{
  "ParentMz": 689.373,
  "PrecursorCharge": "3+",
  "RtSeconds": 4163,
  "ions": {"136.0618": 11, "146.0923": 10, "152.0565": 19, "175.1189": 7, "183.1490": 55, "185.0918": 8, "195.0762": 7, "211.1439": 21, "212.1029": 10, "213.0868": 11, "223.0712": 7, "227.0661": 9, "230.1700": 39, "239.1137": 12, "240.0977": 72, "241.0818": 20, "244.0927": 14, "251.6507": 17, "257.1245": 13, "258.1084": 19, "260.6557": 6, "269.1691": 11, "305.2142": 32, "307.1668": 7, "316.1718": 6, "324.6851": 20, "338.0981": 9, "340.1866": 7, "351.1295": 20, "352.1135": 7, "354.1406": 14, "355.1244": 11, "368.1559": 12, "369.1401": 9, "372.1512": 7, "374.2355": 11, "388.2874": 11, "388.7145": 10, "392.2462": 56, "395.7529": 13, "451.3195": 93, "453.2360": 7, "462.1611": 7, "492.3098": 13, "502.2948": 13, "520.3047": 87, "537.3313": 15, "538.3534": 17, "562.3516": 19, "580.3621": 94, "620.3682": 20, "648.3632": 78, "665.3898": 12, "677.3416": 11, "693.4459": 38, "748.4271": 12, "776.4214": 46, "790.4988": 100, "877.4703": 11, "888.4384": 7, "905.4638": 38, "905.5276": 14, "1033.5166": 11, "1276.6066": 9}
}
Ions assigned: [(183.1490, "internal PL-CO"), (185.0918, "internal DP-CO"), (211.1439, "internal PL"), (213.0868, "internal DP"), (240.0977, "internal QE-H2O"), (244.0927, "internal QD"), (257.1245, "internal QQ"), (258.1084, "internal QE"), (305.2142, "tag ion"), (340.1866, "internal PLE"), (372.1512, "internal QQD"), (392.2462, "b1"), (395.7529, "y4^2"), (451.3195, "y1"), (492.3098, "a2"), (502.2948, "b2-H2O"), (520.3047, "b2"), (562.3516, "y2-H2O"), (580.3621, "y2"), (620.3682, "a3"), (648.3632, "b3"), (693.4459, "y3"), (748.4271, "a4"), (776.4214, "b4"), (790.4988, "y4"), (877.4703, "a5"), (888.4384, "b5-NH3"), (905.4638, "b5"), (905.5276, "y5"), (1033.5166, "b6"), (1276.6066, "b8")]
Candidate: [TMTpro]-SQQQEQQDPLEK[TMTpro]
Posterior probability: 0.99
Calculated monoisotopic mass: 2065.0937 Da | Intensity explained: 72% | Bond coverage: 11 of 11 | Organism: Homo sapiens | Measured neutral mass: 2065.097 Da

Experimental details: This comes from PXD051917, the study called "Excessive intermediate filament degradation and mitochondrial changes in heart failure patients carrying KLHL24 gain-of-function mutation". Source species: Homo sapiens. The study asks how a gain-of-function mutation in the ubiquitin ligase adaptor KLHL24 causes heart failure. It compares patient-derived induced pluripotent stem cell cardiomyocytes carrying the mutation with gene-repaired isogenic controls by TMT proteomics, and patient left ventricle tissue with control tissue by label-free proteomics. For digestion, trypsin was used. Which instrument and fragmentation? Orbitrap Exploris 480 and HCD.